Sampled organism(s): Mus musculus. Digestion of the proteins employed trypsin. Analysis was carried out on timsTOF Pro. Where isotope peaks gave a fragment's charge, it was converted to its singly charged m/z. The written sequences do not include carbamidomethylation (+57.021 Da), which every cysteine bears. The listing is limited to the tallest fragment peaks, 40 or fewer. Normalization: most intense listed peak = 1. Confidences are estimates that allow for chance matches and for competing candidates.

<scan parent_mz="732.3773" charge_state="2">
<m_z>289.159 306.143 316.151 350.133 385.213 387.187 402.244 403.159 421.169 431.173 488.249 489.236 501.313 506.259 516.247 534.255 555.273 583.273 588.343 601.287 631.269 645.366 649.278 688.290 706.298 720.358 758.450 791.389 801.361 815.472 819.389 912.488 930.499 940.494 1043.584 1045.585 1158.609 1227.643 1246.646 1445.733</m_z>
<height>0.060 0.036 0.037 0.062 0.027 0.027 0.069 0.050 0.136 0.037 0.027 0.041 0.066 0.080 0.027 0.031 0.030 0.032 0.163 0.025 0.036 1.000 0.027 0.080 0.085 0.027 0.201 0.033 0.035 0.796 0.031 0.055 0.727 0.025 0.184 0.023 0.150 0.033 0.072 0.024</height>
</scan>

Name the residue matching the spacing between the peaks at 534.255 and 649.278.
Gap 115.023: aspartate (D), residue mass 115.027.

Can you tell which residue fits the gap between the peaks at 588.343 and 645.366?
Taking the difference yields 57.023, in agreement with glycine (G), residue mass 57.021.

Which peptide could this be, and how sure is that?
AFSDLDGIGSVLGGR
P(correct): 99%

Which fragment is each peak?
- y3, 289.159
- b3, 306.143
- SDL internal, 316.151
- FSD internal, 350.133
- y4-NH3, 385.213
- y4, 402.244
- b4-H2O, 403.159
- b4, 421.169
- SDLD internal, 431.173
- y5, 501.313
- a5, 506.259
- b5-H2O, 516.247
- b5, 534.255
- y6, 588.343
- b6-H2O, 631.269
- y7, 645.366
- b6, 649.278
- b7-H2O, 688.290
- b7, 706.298
- y8, 758.450
- a8, 791.389
- y9, 815.472
- b8, 819.389
- y10-H2O, 912.488
- y10, 930.499
- y11, 1043.584
- y12, 1158.609
- y13-H2O, 1227.643

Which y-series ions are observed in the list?
y3, y4, y5, y6, y7, y8, y9, y10, y11 and y12.

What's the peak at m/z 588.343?
m/z 588.343 is due to y6, that is, the last 6 residues (SVLGGR), charge 1+.

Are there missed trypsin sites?
Missed sites: 0.

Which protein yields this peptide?
Prominin-1 (Prom1, O54990), residues 227 to 241.